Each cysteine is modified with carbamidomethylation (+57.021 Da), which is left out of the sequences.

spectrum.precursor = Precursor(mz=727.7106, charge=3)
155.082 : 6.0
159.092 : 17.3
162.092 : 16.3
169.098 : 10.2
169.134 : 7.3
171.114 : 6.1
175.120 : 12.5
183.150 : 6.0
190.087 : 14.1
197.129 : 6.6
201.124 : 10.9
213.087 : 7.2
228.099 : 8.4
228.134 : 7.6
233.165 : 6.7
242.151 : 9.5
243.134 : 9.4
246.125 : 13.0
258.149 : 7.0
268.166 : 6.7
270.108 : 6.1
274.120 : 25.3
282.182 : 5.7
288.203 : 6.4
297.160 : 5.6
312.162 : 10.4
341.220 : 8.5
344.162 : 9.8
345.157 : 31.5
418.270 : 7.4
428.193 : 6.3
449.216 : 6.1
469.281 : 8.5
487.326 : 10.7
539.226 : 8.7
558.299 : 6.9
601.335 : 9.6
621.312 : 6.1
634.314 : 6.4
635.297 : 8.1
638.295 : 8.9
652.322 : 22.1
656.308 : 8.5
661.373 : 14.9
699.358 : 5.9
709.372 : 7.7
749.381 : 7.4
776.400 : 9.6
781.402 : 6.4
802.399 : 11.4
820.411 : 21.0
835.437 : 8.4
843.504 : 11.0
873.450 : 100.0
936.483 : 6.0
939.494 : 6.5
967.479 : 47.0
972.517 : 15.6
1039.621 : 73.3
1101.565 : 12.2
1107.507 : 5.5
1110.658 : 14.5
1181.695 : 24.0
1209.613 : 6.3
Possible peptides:
1) QHSLWPAFIEVPDGWTVAK - 99%
Modified residues: none
Molecular formula: C104H149N25O27
Monoisotopic mass: 2180.1055 Da
Protein's organism: Streptomyces rimosus
Neutral mass: 2180.110 Da
Stretches of unproven order: Q1-W5, G14-W15, T16-K19
Peak assignments:
155.082 : 6.0 unknown
159.092 : 17.3 imm. W
162.092 : 16.3 unknown
169.098 : 10.2 unknown
169.134 : 7.3 unknown
171.114 : 6.1 unknown
175.120 : 12.5 unknown
183.150 : 6.0 unknown
190.087 : 14.1 unknown
197.129 : 6.6 unknown
201.124 : 10.9 y2-17
213.087 : 7.2 unknown
228.099 : 8.4 unknown
228.134 : 7.6 unknown
233.165 : 6.7 unknown
242.151 : 9.5 unknown
243.134 : 9.4 unknown
246.125 : 13.0 unknown
258.149 : 7.0 unknown
268.166 : 6.7 unknown
270.108 : 6.1 internal PDG
274.120 : 25.3 unknown
282.182 : 5.7 unknown
288.203 : 6.4 unknown
297.160 : 5.6 unknown
312.162 : 10.4 unknown
341.220 : 8.5 unknown
344.162 : 9.8 unknown
345.157 : 31.5 internal GWT
418.270 : 7.4 y4
428.193 : 6.3 unknown
449.216 : 6.1 b4-17
469.281 : 8.5 unknown
487.326 : 10.7 unknown
539.226 : 8.7 unknown
558.299 : 6.9 internal PAFIE
601.335 : 9.6 unknown
621.312 : 6.1 unknown
634.314 : 6.4 b5-18
635.297 : 8.1 b5-17
638.295 : 8.9 unknown
652.322 : 22.1 b5
656.308 : 8.5 internal PDGWTV
661.373 : 14.9 y6
699.358 : 5.9 unknown
709.372 : 7.7 unknown
749.381 : 7.4 b6
776.400 : 9.6 y7
781.402 : 6.4 unknown
802.399 : 11.4 b7-18
820.411 : 21.0 b7
835.437 : 8.4 unknown
843.504 : 11.0 unknown
873.450 : 100.0 y8
936.483 : 6.0 unknown
939.494 : 6.5 a8
967.479 : 47.0 b8
972.517 : 15.6 y9
1039.621 : 73.3 unknown
1101.565 : 12.2 y10
1107.507 : 5.5 unknown
1110.658 : 14.5 unknown
1181.695 : 24.0 unknown
1209.613 : 6.3 b10

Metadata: The sample under study is from Streptomyces rimosus subsp. rimosus. Recorded for this sample: material: cells. Proteolysis: trypsin. Mass spectrometer: Q Exactive HF. Fragment m/z values are singly charged equivalents where a charge could be assigned, and as recorded otherwise.